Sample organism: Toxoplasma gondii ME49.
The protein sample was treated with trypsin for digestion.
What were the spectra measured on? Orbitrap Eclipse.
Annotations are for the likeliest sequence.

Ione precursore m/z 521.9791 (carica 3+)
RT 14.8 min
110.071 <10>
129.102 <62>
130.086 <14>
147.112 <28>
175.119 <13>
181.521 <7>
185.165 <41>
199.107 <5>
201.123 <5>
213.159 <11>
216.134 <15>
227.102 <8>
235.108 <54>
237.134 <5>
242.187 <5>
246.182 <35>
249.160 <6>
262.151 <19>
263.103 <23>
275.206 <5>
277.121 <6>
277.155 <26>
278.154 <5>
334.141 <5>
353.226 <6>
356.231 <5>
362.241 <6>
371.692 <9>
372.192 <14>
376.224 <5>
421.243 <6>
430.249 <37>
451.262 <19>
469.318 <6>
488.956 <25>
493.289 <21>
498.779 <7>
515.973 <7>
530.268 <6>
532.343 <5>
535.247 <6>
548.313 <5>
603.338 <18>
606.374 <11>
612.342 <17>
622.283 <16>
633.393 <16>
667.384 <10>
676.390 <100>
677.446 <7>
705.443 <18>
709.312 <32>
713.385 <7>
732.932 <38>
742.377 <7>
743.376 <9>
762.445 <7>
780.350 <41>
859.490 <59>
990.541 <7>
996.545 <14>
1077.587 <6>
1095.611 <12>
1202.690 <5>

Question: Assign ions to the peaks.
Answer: {"110.071": "imm(H)", "129.102": "y1-H2O+", "130.086": "y1-NH3+", "147.112": "y1+", "185.165": "a2+", "199.107": "internal PE-CO", "201.123": "internal IS", "213.159": "b2+", "216.134": "internal SK", "227.102": "internal PE", "237.134": "internal VH", "242.187": "internal LK", "275.206": "y2+", "353.226": "b6++", "356.231": "internal KQV", "362.241": "y3+", "421.243": "y8-H2O++", "430.249": "y8++", "451.262": "y12+++", "469.318": "b4+", "488.956": "y13+++", "493.289": "internal KQVH", "498.779": "y9++", "515.973": "p-H2O+++", "532.343": "y5+", "548.313": "y10++", "603.338": "y11-H2O++", "612.342": "y11++", "633.393": "y6+", "667.384": "y12-H2O++", "676.390": "y12++", "677.446": "a6+", "705.443": "b6+", "732.932": "y13++", "762.445": "y7+", "859.490": "y8+", "996.545": "y9+", "1095.611": "y10+", "1202.690": "b11+"}

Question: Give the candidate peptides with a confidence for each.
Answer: VLKQVHPETGISKK
Certainty: 0.99